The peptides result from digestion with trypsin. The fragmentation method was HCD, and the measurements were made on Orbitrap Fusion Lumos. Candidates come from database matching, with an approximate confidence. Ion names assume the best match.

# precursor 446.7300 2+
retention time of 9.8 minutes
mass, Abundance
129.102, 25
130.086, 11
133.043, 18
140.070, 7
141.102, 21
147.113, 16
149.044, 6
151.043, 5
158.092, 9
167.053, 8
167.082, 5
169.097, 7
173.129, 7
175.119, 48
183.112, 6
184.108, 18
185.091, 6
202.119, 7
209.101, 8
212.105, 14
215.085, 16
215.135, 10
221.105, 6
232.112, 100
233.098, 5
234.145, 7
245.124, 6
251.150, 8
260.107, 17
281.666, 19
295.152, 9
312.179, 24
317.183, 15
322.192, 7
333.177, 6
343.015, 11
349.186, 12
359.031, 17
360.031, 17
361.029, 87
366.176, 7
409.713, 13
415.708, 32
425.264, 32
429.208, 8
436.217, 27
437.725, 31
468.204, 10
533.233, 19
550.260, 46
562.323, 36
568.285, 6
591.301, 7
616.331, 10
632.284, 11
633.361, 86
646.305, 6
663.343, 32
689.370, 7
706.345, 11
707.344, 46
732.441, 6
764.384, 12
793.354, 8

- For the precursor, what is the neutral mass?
  891.445 Da = 2 × (m/z − 1.00728).

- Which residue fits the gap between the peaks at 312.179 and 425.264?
  The gap is 113.085, which matches leucine or isoleucine (L/I), residue mass 113.084.

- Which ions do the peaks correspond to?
  a2 at 232.11 | y5 at 633.36 | y1 at 175.12 | y4 at 562.32 | y3 at 425.26 | prec-H2O^2 at 437.73 | y2 at 312.18 | y4^2 at 281.67 | a1 at 133.04 | b2 at 260.11 | y5^2 at 317.18 | b4 at 468.20 | y5-NH3 at 616.33 | y2-NH3 at 295.15 | y1-NH3 at 158.09 | int HL at 251.15 | int AHL at 322.19

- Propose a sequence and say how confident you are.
  * C[Carbamidomethyl]VAHLHR [90%]

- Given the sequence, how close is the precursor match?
  Calc. m/z 446.7321, error -4.8 ppm.

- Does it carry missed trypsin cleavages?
  The peptide contains none.